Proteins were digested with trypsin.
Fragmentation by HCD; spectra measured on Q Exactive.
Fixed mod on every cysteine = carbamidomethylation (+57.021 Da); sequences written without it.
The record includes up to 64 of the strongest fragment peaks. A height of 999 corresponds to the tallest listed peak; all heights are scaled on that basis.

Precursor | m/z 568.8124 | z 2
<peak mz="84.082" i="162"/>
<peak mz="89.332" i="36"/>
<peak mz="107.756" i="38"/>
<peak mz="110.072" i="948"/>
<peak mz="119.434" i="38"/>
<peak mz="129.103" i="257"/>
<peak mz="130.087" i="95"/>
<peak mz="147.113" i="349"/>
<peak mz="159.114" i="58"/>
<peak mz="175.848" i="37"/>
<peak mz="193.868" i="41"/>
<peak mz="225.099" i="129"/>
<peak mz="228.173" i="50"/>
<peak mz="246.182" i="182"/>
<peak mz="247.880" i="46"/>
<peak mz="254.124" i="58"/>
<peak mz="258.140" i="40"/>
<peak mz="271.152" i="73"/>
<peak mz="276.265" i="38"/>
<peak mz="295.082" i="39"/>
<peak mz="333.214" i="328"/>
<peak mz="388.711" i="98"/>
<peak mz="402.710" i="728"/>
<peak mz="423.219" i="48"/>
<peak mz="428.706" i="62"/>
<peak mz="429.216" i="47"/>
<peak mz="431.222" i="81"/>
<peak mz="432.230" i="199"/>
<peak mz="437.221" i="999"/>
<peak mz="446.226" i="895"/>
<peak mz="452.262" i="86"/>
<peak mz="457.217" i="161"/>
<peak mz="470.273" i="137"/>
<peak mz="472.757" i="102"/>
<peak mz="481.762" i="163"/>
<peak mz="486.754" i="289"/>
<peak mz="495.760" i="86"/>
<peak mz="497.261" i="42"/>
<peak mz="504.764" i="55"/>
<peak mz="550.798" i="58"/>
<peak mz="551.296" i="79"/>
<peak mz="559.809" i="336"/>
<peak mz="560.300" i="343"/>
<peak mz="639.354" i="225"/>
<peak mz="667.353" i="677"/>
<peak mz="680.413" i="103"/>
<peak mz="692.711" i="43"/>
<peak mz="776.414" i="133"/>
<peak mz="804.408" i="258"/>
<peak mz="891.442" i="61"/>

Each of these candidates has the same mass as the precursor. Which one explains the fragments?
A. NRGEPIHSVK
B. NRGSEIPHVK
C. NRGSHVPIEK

A fits best.

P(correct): 0.99
Ion assignments:
84.082: immonium K-NH3
110.072: immonium H
129.103: y1-H2O
130.087: y1-NH3
147.113: y1
225.099: int. HS
228.173: y2-H2O
246.182: y2
254.124: b2-NH3
271.152: b2
333.214: y3
402.710: b7++
437.221: b8-H2O++
446.226: b8++
452.262: y4-H2O
457.217: b4
470.273: y4
486.754: b9-H2O++
495.760: b9++
559.809: prec-H2O++
560.300: prec-NH3++
639.354: a6
667.353: b6
680.413: y6
776.414: a7
804.408: b7
891.442: b8